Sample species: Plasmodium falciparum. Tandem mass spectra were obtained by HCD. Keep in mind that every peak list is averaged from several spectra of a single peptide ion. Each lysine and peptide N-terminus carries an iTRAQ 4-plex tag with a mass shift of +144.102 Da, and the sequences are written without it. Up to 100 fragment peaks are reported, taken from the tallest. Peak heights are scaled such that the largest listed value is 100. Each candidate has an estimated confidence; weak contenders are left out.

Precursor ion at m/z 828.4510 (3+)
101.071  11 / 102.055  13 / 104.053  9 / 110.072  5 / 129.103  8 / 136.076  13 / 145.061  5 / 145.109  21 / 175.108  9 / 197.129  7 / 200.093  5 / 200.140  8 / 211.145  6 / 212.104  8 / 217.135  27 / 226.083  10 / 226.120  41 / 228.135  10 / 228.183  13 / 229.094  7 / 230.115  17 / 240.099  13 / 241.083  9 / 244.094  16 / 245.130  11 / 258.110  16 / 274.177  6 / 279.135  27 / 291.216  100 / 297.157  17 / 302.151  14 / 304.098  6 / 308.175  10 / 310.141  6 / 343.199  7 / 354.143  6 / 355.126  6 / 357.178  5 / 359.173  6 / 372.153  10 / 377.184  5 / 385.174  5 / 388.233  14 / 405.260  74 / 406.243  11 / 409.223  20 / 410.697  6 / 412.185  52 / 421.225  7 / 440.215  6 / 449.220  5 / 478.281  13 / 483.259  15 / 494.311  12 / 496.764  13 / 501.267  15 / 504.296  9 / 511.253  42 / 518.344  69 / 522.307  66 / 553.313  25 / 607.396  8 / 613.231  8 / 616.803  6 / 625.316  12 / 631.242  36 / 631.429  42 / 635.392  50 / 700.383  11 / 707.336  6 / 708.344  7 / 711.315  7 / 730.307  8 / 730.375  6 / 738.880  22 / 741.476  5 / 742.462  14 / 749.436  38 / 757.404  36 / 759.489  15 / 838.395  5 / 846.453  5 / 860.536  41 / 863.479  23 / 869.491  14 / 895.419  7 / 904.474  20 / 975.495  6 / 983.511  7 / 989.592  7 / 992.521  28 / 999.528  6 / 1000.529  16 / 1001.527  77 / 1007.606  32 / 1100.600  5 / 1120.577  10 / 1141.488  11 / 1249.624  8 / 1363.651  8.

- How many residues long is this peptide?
  18 amino acid residues.

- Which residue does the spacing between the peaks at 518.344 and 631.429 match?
  The separation is 113.085, consistent with leucine or isoleucine (L/I) at residue mass 113.084.

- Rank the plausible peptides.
  1. YTLLNNEQENLFTQLLNK | 99%

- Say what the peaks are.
  y1 at 291.216; y2 at 405.260; y3 at 518.344; y4 at 631.429; y5 at 759.489; y6 at 860.536; y7 at 1007.606; b1 at 308.175; b2 at 409.223; b3 at 522.307; b4 at 635.392; b5 at 749.436; b6 at 863.479; b7 at 992.521; b8 at 1120.577; b9 at 1249.624; y2-NH3 at 388.233; y5-NH3 at 742.462; y7-H2O at 989.592; b6-NH3 at 846.453; b7-NH3 at 975.495; a3 at 494.311; a4 at 607.396; int(LN-CO) at 200.140; int(TQ-H2O) at 212.104; int(NE-H2O) at 226.083; int(LN) at 228.135; int(NN) at 229.094; int(TQ) at 230.115; int(EQ-H2O) at 240.099; int(NE) at 244.094; int(EQ) at 258.110; int(TQL) at 343.199; int(NEQ-H2O) at 354.143; int(ENL) at 357.178; int(FTQ-H2O) at 359.173; int(NEQ) at 372.153; int(FTQ) at 377.184; immonium Q at 101.071; immonium E at 102.055; immonium Y at 136.076; tag ion at 145.109